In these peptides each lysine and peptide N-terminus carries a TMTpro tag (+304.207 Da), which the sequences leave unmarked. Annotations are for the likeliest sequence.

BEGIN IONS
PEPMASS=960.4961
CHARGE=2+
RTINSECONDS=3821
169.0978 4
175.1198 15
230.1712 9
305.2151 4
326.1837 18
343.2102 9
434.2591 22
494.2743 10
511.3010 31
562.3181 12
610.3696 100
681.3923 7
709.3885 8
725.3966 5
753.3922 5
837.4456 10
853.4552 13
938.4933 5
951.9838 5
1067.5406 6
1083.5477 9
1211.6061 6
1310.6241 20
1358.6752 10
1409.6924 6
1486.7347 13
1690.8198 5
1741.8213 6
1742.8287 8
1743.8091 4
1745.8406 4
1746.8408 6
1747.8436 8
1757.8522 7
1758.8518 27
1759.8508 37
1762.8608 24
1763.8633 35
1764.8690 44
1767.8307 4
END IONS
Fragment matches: int(PA) (169.0978) | y1 (175.1198) | cleaved tag (305.2151) | y3-NH3 (326.1837) | y3 (343.2102) | b1 (434.2591) | y5-NH3 (494.2743) | y5 (511.3010) | b2 (562.3181) | y6 (610.3696) | a3 (681.3923) | b3 (709.3885) | y7 (725.3966) | b4 (837.4456) | y8 (853.4552) | b5 (938.4933) | precursor-NH3++ (951.9838) | b6 (1067.5406) | y10 (1083.5477) | y11 (1211.6061) | b8 (1310.6241) | y12 (1358.6752) | b9 (1409.6924) | y13 (1486.7347)
Ranking:
1. EQFQTEQDVPAPAR [secure, 99%]
Monoisotopic mass: 1918.9709 Da
Share of listed intensity explained: 60%
Bonds covered: 11 of 13
Order taken from the database: P10-A11, P12-A13

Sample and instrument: The origin of the sample is Mus musculus. Conditions of this sample: run type: fraction series; material: cerebellum; fraction: 30. For digestion, trypsin was used. Which instrument and fragmentation? Orbitrap Exploris 480 and HCD.